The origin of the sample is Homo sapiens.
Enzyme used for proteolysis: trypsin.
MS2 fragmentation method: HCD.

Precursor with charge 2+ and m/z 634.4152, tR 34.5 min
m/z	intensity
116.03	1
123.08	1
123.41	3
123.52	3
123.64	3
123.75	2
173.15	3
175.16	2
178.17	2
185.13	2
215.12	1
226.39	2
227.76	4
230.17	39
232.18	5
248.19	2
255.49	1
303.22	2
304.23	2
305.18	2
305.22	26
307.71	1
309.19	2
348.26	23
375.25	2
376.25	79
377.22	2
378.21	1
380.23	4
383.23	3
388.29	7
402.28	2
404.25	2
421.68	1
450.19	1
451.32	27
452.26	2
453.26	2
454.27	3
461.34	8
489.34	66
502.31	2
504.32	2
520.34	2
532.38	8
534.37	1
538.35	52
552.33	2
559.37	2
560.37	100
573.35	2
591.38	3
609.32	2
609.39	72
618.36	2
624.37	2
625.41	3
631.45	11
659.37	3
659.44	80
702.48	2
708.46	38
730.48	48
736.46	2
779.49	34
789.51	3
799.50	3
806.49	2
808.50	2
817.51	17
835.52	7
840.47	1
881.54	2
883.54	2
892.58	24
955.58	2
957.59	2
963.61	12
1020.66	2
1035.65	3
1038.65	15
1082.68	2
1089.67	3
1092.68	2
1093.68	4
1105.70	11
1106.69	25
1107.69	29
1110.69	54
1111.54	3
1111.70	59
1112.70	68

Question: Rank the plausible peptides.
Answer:
1. [+304.2071]-ALAVASK[+304.2071] (0.99)

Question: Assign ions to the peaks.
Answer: 185.13 [int(LA)], 305.22 [intact tag], 348.26 [a1], 376.25 [b1], 451.32 [y1], 461.34 [a2], 489.34 [b2], 520.34 [y2-H2O], 532.38 [a3], 538.35 [y2], 560.37 [b3], 591.38 [y3-H2O], 609.39 [y3], 625.41 [precursor-H2O^2], 631.45 [a4], 659.44 [b4], 702.48 [a5], 708.46 [y4], 730.48 [b5], 779.49 [y5], 789.51 [a6], 799.50 [b6-H2O], 817.51 [b6], 892.58 [y6]

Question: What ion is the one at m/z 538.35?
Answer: That peak, m/z 538.35, is y2: the last 2 residues (SK), charge 1+.